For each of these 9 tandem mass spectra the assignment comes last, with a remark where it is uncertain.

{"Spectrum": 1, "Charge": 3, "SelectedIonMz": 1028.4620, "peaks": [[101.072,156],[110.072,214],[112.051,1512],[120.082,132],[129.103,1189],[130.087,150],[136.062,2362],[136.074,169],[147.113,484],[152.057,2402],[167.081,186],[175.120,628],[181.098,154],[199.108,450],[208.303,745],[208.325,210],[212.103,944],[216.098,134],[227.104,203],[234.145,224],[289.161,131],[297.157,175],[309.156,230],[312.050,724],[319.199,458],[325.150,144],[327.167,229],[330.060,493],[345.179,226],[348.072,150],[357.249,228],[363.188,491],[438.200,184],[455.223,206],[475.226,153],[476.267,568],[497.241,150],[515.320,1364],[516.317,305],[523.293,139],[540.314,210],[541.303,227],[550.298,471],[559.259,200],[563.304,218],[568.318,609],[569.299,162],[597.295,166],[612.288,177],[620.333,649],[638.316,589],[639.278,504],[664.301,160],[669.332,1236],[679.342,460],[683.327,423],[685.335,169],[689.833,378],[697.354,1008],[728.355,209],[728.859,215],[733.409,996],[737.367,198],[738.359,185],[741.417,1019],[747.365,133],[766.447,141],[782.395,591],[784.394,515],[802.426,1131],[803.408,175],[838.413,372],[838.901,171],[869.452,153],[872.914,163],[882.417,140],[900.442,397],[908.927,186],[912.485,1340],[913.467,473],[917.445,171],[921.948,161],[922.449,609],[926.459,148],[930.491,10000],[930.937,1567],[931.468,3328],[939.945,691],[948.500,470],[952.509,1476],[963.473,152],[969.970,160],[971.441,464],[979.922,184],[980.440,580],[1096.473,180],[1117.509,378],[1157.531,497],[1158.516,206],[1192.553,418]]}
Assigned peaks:
y1 +K 147.11
y3 +TA 319.20
y5 +PV 515.32
y7 +PE 741.42
y9 +PN 952.51
b5 639.28
y1-H2O 129.10
y1-NH3 130.09
b5-H3PO4 541.30
Q immonium 101.07
Matches:
* KLS[Phospho]TEPTQSTPPTTAES[Phospho]SQPNPEPVTAK: very low, 15%
* KLS[Phospho]TEPTQSTPPTTAESS[Phospho]QPNPEPVTAK: very low, 15%
* KLS[Phospho]TEPTQST[Phospho]PPTTAESSQPNPEPVTAK: very low, 10%
* KLST[Phospho]EPTQSTPPTTAES[Phospho]SQPNPEPVTAK: very low, 5%

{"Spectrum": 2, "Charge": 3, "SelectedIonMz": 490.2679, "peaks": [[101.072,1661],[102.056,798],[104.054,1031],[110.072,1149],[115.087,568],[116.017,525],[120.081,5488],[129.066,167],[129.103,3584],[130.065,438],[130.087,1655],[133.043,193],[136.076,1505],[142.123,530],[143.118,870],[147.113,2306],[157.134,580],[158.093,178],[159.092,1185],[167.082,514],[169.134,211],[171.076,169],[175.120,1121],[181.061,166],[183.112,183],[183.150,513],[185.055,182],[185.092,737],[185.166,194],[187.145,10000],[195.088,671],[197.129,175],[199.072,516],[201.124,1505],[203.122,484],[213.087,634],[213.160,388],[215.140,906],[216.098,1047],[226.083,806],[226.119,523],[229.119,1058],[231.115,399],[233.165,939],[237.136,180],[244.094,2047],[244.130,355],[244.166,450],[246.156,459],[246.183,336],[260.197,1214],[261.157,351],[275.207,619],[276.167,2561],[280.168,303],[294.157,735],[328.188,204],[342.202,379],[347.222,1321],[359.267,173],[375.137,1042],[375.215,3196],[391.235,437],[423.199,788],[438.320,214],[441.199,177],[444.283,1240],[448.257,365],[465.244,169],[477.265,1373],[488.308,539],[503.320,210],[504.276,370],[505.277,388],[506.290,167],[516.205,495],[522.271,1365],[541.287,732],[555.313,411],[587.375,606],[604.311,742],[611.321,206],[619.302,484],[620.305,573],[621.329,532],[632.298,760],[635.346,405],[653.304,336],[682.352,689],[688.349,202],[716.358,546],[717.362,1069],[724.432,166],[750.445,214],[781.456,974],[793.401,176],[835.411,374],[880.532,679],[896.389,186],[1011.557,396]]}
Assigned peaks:
y1 +K 147.11
y2 +L 260.20
y3 +V 359.27
y4 +E 488.31
y5 +V 587.38
y6 +H 724.43
y7 +G 781.46
y7++ 391.24
y8 +V 880.53
y9 +M 1011.56
y9++ 506.29
b2 +TI 215.14
y1-H2O 129.10
y1-NH3 130.09
b2-H2O 197.13
b4-NH3 441.20
a2 187.15
int VGH 294.16
int VEV 328.19
int EVL 342.20
int GHVE 423.20
int HVEV 465.24
E immonium 102.06
M immonium 104.05
H immonium 110.07
Matches:
* TINEMVGHVEVLK: very high, 99%

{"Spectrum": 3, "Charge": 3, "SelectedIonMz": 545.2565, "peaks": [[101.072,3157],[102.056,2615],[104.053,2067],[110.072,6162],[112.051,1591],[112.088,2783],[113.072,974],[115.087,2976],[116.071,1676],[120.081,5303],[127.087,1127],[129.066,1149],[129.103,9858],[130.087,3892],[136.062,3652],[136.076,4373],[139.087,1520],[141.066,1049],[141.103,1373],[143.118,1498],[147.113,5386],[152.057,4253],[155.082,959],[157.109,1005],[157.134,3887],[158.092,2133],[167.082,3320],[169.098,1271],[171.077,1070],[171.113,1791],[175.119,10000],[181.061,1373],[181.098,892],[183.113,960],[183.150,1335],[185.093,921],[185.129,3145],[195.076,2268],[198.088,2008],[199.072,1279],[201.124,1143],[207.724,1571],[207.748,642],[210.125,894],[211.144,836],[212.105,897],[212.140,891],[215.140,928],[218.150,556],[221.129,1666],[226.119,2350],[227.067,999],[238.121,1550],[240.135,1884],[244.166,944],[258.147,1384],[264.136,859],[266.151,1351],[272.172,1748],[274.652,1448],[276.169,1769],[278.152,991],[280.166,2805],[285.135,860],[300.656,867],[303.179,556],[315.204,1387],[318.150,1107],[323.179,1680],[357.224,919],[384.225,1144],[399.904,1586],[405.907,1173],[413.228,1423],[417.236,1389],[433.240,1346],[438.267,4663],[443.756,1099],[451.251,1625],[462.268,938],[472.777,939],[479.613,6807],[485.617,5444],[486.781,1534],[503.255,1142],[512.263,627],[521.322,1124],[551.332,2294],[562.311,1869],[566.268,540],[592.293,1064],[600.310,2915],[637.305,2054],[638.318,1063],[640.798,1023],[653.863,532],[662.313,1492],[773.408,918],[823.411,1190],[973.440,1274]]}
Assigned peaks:
y1 +K 147.11
y4 +SAQ 433.24
y7 +GGD 662.31
y10 +SSH 973.44
y12++ +PL 592.29
b2 +LA 185.13
y1-H2O 129.10
y1-NH3 130.09
y2-NH3 258.15
a2 157.13
Q immonium 101.07
H immonium 110.07
Matches:
* LAVS[Phospho]PLSSHGGDSAQK: high, 90%

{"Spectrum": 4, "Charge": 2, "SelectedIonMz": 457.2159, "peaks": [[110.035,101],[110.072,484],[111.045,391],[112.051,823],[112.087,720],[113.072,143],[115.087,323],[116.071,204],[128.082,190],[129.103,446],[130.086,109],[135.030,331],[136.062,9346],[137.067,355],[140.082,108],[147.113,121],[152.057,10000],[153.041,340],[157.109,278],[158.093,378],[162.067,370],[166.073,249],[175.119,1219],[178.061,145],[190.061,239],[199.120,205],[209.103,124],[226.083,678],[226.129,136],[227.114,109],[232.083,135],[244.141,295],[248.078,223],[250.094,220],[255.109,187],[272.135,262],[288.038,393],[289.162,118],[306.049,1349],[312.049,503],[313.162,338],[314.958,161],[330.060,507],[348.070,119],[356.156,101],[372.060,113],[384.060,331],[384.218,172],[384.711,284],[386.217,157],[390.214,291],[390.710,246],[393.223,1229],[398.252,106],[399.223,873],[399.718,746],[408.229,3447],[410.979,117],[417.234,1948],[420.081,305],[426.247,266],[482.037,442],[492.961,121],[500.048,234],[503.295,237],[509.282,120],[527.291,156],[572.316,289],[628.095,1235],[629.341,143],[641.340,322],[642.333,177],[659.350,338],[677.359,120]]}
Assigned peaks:
y1 +R 175.12
y2 +N 289.16
y3 +T 390.21
y4 +I 503.30
b2 +RS 244.14
y1-H2O 157.11
y1-NH3 158.09
y2-NH3 272.14
y5-H3PO4 572.32
y6-H3PO4 659.35
b2-H2O 226.13
b2-NH3 227.11
b3-H3PO4 313.16
b4-H3PO4 426.25
b5-H3PO4 527.29
b6-H3PO4 641.34
p-H3PO4++ 408.23
R-NH3 immonium 112.09
Matches:
* RSS[Phospho]ITNR: high, 95%

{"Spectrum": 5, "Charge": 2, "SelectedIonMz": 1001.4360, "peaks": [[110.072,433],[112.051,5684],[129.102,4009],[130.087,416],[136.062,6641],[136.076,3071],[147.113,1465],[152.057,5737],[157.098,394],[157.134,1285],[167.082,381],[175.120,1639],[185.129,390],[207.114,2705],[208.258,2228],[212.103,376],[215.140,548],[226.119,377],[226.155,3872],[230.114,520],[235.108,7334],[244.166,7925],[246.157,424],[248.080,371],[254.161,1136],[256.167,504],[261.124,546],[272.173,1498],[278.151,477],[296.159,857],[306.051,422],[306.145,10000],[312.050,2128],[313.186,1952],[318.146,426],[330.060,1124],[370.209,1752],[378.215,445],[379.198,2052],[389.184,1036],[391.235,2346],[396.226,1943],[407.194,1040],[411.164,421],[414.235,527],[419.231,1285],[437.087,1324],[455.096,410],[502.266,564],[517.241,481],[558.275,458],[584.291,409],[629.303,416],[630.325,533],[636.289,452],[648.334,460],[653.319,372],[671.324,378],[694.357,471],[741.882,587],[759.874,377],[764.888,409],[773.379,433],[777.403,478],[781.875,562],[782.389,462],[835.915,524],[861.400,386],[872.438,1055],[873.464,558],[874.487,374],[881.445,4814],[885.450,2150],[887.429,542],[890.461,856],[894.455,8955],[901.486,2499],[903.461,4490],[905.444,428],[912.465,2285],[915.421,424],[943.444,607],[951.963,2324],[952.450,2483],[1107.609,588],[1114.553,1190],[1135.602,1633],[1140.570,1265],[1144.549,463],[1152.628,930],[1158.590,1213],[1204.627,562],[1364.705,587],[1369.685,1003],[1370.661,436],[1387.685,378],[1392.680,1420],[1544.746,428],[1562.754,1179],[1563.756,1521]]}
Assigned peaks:
y1 +K 147.11
y2 +P 244.17
y3 +S[Phospho] 411.16
b2 +YA 235.11
b3 +A 306.15
b4 +I 419.23
b6 +TQ 648.33
b8 +PR 901.49
b10 +PH 1135.60
y1-H2O 129.10
y1-NH3 130.09
y2-H2O 226.16
y3-H3PO4 313.19
y4-H3PO4 414.24
b5-H2O 502.27
b6-H2O 630.33
b11-H3PO4 1204.63
b13-H3PO4 1392.68
a2 207.11
a3 278.15
a4 391.24
a10 1107.61
p-H3PO4++ 952.45
int AAI 256.17
H immonium 110.07
Y immonium 136.08
Matches:
* YAAITQPRPHS[Phospho]GMTS[Phospho]PK: very high, 98%

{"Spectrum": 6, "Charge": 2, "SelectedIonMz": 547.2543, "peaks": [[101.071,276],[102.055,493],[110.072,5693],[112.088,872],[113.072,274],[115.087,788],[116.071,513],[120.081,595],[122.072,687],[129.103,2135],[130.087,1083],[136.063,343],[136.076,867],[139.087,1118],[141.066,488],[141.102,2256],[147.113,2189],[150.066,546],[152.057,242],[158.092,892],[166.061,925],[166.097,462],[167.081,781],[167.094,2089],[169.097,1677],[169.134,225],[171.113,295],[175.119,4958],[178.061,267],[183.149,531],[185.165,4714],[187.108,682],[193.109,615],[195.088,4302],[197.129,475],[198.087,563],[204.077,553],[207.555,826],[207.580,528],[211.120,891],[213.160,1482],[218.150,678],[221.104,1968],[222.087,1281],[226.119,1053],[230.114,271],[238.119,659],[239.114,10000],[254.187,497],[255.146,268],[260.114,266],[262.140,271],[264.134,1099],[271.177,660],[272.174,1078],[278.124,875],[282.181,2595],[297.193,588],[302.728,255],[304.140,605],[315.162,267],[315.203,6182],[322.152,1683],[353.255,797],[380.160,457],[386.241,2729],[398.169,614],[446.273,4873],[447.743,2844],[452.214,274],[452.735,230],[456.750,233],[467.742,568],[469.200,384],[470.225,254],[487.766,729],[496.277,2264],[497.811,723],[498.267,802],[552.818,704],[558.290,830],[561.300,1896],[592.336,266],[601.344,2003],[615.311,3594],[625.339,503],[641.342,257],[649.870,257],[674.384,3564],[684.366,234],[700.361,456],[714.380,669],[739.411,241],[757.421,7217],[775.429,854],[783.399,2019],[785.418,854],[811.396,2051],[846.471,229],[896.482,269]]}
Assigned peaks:
y1 +R 175.12
y4 +SAL 446.27
y5 +D 561.30
y6 +L 674.38
b2 +TH 239.11
y1-NH3 158.09
y2-NH3 271.18
y7-H3PO4 757.42
y8-H3PO4++ 447.74
b2-H2O 221.10
b3-H3PO4 322.15
a2 211.12
p-H3PO4++ 498.27
H immonium 110.07
R-NH3 immonium 112.09
Matches:
* THT[Phospho]LDSALR: very high, 99%

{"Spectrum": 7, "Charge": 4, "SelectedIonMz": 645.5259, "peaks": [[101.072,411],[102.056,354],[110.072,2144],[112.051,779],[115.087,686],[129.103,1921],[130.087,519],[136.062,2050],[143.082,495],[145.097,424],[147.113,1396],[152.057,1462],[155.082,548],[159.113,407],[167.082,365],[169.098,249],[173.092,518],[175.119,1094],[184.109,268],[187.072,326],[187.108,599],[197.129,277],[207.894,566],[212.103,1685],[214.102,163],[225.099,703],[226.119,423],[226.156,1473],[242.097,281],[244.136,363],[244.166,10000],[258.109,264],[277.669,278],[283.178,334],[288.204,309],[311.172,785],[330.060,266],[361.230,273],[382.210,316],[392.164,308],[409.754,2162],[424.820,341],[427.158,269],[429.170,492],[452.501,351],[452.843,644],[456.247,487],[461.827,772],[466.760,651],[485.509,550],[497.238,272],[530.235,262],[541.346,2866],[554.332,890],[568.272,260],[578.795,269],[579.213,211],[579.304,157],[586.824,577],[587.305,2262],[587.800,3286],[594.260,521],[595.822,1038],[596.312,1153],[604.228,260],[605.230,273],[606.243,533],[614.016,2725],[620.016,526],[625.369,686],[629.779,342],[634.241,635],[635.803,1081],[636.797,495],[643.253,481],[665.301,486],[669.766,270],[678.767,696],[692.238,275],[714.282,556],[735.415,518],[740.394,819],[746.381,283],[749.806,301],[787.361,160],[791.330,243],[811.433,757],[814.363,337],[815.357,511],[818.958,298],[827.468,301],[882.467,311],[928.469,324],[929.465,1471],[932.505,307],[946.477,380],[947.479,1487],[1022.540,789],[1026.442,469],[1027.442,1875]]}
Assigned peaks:
y1 +K 147.11
y2 +P 244.17
y5 +PNV 554.33
y5++ 277.67
y6 +A 625.37
y7 +D 740.39
y8 +A 811.43
y9 +A 882.47
b2 +HS 225.10
b4 +SD 427.16
b12++ 692.24
b12+++ 461.83
b13+++ +A 485.51
y1-H2O 129.10
y1-NH3 130.09
y2-H2O 226.16
b6-H2O 594.26
b12-H3PO4++ 643.25
b13-H3PO4++ 678.77
b14-H3PO4++ 714.28
b15-H3PO4++ 749.81
int AAD 258.11
int PNV 311.17
int APNV 382.21
Q immonium 101.07
H immonium 110.07
Matches:
* HSSDKGS[Phospho]THS[Phospho]AQAAATAADAPNVPK: low, 45%
* HSSDKGST[Phospho]HS[Phospho]AQAAATAADAPNVPK: very low, 25%
* HSSDKGS[Phospho]T[Phospho]HSAQAAATAADAPNVPK: very low, 15%

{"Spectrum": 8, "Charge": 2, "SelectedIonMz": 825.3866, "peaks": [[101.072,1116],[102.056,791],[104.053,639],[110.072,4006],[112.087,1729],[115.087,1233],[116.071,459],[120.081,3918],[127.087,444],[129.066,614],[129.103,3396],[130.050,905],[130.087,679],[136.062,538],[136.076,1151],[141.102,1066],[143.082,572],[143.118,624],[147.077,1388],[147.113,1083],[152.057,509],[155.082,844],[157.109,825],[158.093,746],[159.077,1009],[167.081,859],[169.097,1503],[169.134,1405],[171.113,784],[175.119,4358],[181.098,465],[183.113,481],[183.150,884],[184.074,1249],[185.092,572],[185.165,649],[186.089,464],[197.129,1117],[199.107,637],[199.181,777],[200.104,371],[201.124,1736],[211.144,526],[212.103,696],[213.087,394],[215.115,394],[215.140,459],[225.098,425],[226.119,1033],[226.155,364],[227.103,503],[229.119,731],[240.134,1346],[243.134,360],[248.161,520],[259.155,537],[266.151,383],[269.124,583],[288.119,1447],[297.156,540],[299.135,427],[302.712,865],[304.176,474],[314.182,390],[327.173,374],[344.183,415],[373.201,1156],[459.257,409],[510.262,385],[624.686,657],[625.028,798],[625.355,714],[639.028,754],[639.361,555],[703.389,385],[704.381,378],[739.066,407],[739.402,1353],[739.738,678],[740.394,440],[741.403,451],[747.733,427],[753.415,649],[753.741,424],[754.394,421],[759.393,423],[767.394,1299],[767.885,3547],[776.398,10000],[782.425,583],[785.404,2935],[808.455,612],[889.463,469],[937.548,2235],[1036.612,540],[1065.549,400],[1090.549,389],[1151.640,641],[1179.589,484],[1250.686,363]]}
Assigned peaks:
y1 +R 175.12
y7 703.39
y11 1065.55
y12 +N 1179.59
b2 +RF 304.18
y1-H2O 157.11
y1-NH3 158.09
y2-NH3 215.12
y3-NH3 314.18
b3-H3PO4 373.20
b11-H3PO4 1090.55
p-H3PO4++ 776.40
M immonium 104.05
R-NH3 immonium 112.09
F immonium 120.08
Matches:
* RFS[Phospho]NGGFTLGAMVGR: very high, 99%

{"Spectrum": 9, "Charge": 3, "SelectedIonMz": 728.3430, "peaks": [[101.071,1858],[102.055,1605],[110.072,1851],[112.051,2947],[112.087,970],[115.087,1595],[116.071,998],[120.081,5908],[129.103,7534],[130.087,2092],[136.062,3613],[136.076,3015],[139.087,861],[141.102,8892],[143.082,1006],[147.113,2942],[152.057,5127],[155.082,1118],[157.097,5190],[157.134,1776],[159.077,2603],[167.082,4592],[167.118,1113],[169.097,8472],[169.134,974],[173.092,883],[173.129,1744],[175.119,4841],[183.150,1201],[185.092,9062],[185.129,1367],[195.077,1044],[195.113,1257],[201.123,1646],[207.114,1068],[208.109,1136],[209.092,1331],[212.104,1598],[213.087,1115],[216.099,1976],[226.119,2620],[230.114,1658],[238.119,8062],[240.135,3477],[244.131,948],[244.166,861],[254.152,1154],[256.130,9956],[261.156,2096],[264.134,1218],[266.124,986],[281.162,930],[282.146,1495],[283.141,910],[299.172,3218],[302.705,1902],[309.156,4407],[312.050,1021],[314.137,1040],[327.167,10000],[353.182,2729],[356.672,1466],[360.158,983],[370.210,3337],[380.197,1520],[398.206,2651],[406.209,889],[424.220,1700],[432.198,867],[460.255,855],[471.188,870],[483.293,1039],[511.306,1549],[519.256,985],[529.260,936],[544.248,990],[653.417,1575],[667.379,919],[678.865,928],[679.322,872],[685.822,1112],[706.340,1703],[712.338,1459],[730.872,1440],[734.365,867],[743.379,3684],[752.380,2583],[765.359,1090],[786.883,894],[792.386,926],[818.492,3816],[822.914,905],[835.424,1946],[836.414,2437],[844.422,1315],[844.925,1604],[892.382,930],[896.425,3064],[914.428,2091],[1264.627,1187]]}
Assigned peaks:
y1 +K 147.11
y2 +N 261.16
y8++ 544.25
b2 +AP 169.10
b3 +S 256.13
b4 +A 327.17
b5 +A 398.21
y1-H2O 129.10
y1-NH3 130.09
y2-NH3 244.13
y4-NH3 519.26
y11-H3PO4 1264.63
y14-H3PO4++ 752.38
y16-H3PO4++ 844.42
b3-H2O 238.12
b4-H2O 309.16
b5-H2O 380.20
a2 141.10
a4 299.17
a5 370.21
int SAA-H2O 212.10
int SAA 230.11
int AAP 240.14
int PSP-H2O 264.13
int PSP 282.15
int APSP 353.18
int PSAAP 424.22
Q immonium 101.07
R-NH3 immonium 112.09
F immonium 120.08
y16-H3PO4++ isotope 844.93
Matches:
* APSAAPSPAASSTS[Phospho]LRDQFNK: low, 45%
* APSAAPSPAASS[Phospho]TSLRDQFNK: very low, 20%
* APSAAPSPAAS[Phospho]STSLRDQFNK: very low, 15%
* APSAAPSPAASST[Phospho]SLRDQFNK: very low, 10%

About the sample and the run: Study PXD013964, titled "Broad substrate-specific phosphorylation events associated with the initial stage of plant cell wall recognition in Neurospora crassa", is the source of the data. Species sampled: Neurospora crassa. Digestion: trypsin. The instrument in this experiment was Q Exactive.